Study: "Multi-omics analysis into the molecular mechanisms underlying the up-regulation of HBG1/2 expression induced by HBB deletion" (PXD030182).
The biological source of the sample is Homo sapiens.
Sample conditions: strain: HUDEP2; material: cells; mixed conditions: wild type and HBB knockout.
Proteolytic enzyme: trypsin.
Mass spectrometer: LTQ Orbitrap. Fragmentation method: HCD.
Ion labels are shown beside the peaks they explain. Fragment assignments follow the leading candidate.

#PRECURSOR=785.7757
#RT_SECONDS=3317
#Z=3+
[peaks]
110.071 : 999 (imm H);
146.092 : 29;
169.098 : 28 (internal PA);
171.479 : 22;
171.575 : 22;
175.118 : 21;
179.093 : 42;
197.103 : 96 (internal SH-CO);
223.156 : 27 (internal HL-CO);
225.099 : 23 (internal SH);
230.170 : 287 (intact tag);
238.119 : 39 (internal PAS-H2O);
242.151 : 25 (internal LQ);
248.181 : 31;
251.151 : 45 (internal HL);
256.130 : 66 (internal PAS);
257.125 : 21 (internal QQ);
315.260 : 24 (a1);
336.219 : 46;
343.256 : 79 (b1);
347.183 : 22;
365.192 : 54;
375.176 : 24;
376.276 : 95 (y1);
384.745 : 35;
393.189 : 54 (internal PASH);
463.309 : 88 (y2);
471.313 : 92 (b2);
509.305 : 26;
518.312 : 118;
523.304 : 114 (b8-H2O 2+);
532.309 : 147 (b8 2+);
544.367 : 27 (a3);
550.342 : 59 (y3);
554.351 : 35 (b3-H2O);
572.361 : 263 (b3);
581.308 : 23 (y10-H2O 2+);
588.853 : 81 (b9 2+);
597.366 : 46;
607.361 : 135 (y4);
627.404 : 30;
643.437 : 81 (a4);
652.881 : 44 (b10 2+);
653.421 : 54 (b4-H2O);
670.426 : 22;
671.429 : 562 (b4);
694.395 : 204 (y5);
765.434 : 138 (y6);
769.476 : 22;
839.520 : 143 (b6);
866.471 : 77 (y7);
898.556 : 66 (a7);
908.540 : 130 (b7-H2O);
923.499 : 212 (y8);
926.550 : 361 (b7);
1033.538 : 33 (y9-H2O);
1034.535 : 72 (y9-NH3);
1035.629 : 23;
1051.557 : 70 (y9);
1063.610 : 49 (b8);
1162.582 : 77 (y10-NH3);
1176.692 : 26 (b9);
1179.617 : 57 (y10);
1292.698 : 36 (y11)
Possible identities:
* (+229.16)-IQTVPASHLQQGTASGSSK(+229.16) | 0.99
Modifications: a TMT 6/10/11-plex tag on the N-terminus and a TMT 6/10/11-plex tag on K19; Chemical formula: C95[13C]8H173N27[15N]2O33; Calculated mass: 2354.2960 Da; Cleavages seen: 17 of 18; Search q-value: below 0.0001